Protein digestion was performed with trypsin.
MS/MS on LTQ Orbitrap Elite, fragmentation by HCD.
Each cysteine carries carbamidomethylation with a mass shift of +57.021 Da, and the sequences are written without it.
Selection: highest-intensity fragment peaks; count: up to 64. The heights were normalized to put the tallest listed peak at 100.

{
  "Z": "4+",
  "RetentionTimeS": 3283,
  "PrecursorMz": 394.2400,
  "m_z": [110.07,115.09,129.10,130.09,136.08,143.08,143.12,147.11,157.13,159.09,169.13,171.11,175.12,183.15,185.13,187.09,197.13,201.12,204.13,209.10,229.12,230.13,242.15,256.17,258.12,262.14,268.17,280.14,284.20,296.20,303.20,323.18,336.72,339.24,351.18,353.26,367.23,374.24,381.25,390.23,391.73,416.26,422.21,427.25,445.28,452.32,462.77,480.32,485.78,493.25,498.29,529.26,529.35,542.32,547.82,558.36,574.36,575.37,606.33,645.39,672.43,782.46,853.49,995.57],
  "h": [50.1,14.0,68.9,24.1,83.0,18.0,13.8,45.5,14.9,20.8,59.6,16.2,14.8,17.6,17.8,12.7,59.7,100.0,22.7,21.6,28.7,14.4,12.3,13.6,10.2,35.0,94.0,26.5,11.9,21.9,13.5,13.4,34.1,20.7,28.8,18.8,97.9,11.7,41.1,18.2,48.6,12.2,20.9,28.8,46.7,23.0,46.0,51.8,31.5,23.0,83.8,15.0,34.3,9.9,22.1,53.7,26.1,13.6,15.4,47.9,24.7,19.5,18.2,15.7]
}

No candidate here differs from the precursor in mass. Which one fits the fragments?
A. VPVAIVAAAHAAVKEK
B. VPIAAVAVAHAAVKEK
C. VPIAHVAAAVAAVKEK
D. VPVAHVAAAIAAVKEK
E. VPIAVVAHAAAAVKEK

A (VPVAIVAAAHAAVKEK).

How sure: 99%
Matched peaks:
110.07: immonium H
129.10: y1-H2O+
130.09: y1-NH3+
147.11: y1+
169.13: a2+
197.13: b2+
242.15: int(VAA)
268.17: int(PVA)
280.14: int(AAH)
284.20: int(VAI)
296.20: b3+
339.24: a4+
351.18: int(AAAH)
367.23: b4+
381.25: int(PVAI)
391.73: y7++
427.25: y8++
452.32: a5+
462.77: y9++
480.32: b5+
498.29: y10++
547.82: y11++
574.36: y5+
645.39: y6+
782.46: y7+
853.49: y8+
995.57: y10+